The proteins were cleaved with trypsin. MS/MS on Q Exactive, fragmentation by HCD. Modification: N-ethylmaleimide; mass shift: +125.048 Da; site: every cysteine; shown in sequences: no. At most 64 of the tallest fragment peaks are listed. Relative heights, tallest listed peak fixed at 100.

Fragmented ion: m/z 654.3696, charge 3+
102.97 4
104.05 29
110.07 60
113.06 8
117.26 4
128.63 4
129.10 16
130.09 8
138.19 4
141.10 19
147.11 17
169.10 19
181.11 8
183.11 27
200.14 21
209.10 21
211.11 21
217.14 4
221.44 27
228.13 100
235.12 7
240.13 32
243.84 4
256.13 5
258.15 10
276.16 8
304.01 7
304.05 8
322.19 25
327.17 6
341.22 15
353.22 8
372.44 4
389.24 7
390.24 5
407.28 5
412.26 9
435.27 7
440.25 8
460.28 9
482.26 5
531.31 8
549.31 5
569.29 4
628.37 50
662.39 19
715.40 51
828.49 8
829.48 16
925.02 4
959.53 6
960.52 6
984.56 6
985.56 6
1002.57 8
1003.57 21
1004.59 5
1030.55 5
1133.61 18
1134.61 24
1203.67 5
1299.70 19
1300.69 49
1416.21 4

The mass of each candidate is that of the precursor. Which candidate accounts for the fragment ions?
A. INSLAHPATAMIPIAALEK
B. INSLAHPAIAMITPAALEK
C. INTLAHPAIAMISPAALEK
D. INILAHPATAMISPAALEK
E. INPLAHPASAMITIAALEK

Answer: D

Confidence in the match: almost certain
Matched peaks:
104.05 → immonium M
110.07 → immonium H
129.10 → y(1)-H2O
130.09 → y(1)-NH3
141.10 → int PA-CO
147.11 → y(1)
169.10 → int PA
181.11 → int AH-CO
200.14 → a(2)
209.10 → int AH
211.11 → b(2)-NH3
228.13 → b(2)
235.12 → int HP
240.13 → int PAA
256.13 → int SPA
258.15 → y(2)-H2O
276.16 → y(2)
322.19 → int LAH
327.17 → int SPAA
341.22 → b(3)
353.22 → int PAAL
389.24 → y(3)
412.26 → int NILA
435.27 → int ILAH
460.28 → y(4)
482.26 → int PAALE
531.31 → y(5)
628.37 → y(6)
662.39 → b(6)
715.40 → y(7)
828.49 → y(8)
959.53 → y(9)
984.56 → b(10)-H2O
985.56 → b(10)-NH3
1002.57 → b(10)
1030.55 → y(10)
1133.61 → b(11)
1134.61 → b(11) isotope
1299.70 → y(13)